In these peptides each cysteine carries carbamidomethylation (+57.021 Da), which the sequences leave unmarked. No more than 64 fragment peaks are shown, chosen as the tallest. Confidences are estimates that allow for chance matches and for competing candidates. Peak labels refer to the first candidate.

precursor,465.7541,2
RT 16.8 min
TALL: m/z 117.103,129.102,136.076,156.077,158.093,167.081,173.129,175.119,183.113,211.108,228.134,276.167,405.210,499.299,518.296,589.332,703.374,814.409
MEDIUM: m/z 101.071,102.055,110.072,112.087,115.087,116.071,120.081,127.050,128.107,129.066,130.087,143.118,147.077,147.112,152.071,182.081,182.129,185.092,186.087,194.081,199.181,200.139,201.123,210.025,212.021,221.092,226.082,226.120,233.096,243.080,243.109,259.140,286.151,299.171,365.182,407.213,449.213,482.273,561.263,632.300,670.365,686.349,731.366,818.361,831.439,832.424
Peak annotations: 175.119: y(1) | 276.167: y(2) | 405.210: y(3) | 518.296: y(4) | 589.332: y(5) | 703.374: y(6) | 831.439: y(7) | 228.134: b(2) | 158.093: y(1)-NH3 | 259.140: y(2)-NH3 | 686.349: y(6)-NH3 | 814.409: y(7)-NH3 | 407.213: y(7)-H2O^2 | 211.108: b(2)-NH3 | 200.139: a(2) | 299.171: NAI internal | 101.071: immonium Q | 102.055: immonium E | 112.087: immonium R-NH3
Best match: VQNAIETR
Match probability: 0.99
Close rivals: none
Molecular formula: C38H67N13O14
Theoretical neutral mass: 929.4930 Da
Precursor mass error: +0.6 ppm
Matched intensity: 43%
Backbone bonds with an ion: 7 of 7
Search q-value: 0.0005
Taxon: Drosophila melanogaster
Residues whose order the peaks leave open: none

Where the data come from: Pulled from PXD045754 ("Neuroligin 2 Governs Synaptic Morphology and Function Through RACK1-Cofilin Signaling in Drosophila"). Species sampled: Drosophila melanogaster. Conditions of this sample: extract: affinity pull-down. The protease used was trypsin. Instrument = Q Exactive; fragmentation = HCD.